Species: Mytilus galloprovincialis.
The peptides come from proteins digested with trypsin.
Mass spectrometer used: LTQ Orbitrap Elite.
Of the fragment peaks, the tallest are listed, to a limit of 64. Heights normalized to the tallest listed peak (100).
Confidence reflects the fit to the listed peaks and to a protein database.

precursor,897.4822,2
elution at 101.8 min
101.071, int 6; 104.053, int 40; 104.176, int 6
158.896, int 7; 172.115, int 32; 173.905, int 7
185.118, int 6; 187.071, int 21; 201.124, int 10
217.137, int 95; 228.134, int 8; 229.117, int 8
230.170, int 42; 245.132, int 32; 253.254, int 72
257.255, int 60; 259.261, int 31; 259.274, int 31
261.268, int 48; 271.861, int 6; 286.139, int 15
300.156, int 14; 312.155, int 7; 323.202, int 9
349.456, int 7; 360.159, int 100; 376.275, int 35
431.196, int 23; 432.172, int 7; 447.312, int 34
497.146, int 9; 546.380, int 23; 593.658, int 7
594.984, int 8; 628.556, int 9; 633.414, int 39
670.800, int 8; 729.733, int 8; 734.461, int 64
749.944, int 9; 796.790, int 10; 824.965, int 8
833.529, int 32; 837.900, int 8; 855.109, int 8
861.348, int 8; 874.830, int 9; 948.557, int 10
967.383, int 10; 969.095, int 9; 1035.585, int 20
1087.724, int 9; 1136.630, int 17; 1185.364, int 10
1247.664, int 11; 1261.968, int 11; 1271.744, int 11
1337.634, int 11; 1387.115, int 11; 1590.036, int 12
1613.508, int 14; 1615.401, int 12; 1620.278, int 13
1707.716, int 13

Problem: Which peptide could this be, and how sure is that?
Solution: {"MIDAVQTSDVTSVAK[TMT6plex]": "99%"}

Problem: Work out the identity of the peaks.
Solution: {"101.07": "imm. Q", "104.05": "imm. M", "187.07": "internal DA", "201.12": "internal VT", "217.14": "a2", "228.13": "internal VQ", "229.12": "internal ID", "230.17": "cleaved tag", "245.13": "b2", "286.14": "internal DAV", "300.16": "internal IDA", "360.16": "b3", "376.28": "y1", "431.20": "b4", "432.17": "internal QTSD", "447.31": "y2", "546.38": "y3", "633.41": "y4", "734.46": "y5", "833.53": "y6", "948.56": "y7", "1035.59": "y8", "1136.63": "y9", "1247.66": "y10-NH3"}

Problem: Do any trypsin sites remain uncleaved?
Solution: It has none.

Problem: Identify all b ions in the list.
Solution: b2, b3 and b4.

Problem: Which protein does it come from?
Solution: Ubiquinol-cytochrome c reductase core subunit 2 (MGAL_10B022994, A0A8B6BL03), residues 422 to 436 (shared; other genes: 1).